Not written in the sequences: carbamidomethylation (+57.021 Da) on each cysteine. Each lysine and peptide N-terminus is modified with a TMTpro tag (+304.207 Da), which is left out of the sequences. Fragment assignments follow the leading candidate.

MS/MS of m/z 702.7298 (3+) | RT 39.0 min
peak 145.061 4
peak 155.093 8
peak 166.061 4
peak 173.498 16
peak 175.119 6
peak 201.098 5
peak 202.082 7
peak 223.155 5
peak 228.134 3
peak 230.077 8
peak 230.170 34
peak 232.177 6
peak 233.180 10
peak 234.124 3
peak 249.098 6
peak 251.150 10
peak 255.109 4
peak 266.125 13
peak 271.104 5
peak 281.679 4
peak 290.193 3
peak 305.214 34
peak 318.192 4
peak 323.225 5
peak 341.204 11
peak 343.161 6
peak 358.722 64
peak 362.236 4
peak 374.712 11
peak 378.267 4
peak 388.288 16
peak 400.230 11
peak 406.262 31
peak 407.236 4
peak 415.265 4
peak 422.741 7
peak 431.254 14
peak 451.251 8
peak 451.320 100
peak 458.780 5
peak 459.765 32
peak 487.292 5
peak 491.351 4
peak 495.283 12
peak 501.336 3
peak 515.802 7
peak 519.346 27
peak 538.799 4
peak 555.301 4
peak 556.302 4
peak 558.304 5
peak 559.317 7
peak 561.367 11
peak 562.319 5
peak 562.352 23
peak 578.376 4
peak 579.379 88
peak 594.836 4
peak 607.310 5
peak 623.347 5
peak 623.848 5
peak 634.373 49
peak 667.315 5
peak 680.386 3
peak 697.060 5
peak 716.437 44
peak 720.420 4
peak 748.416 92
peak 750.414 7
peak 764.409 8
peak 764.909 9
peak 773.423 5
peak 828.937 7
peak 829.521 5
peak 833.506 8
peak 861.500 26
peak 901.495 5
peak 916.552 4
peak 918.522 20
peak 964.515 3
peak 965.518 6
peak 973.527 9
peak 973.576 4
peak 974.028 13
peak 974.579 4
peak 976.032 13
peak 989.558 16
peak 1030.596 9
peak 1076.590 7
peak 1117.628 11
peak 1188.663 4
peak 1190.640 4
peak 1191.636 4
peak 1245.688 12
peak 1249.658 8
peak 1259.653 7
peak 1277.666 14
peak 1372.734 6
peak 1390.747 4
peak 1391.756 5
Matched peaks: y1 (451.320), b4 (748.416), y2 (579.379), y3^2 (358.722), b3 (634.373), y3 (716.437), whole tag (305.214), b1 (406.262), b2 (519.346), b5 (861.500), y2-NH3 (562.352), b6 (918.522), b7 (989.558), b11 (1277.666), int(HQ) (266.125), y10 (1245.688), y2-H2O (561.367), y8 (1117.628), int(LH) (251.150), y7 (1030.596), b13^2 M+1 (764.909), a5 (833.506), int(DN) (230.077), b13^2 (764.409), int(SGG) (202.082), b11-H2O (1259.653), y7^2 (515.802), y8^2 (559.317), b8 (1076.590), int(IDN) (343.161), b12-H2O (1372.734), y10^2 M+1 (623.848), prec-NH3^3 (697.060), int(LH-CO) (223.155), y4 (829.521), y5^2 (458.780), b6-NH3 (901.495), y10^2 (623.347), y6^2 (487.292), b12 M+1 (1391.756), b10 M+1 (1191.636), y9^2 (594.836), a1 (378.267), b10 (1190.640), a2 (491.351), y5 (916.552), a4 (720.420), y6 M+1 (974.579), y4^2 (415.265), b12 (1390.747), y9 (1188.663), int(SG) (145.061), y2-NH3^2 (281.679), y6 (973.576), int(NL) (228.134), b2-H2O (501.336), y2^2 (290.193)
Best candidate: TIDNLGASGGSLHQK
Est. probability: 99%
Mods: only the fixed ones
Molecular formula: C78[13C]14H154N22[15N]4O29
Calculated mass: 2105.1726 Da
Backbone bonds with an ion: 14 of 14
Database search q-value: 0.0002
Precursor neutral mass: 2105.168 Da

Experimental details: This one is from Rattus norvegicus. Conditions of this sample: material: whole brain. The peptides result from digestion with trypsin. Which instrument and fragmentation? Orbitrap Fusion and HCD.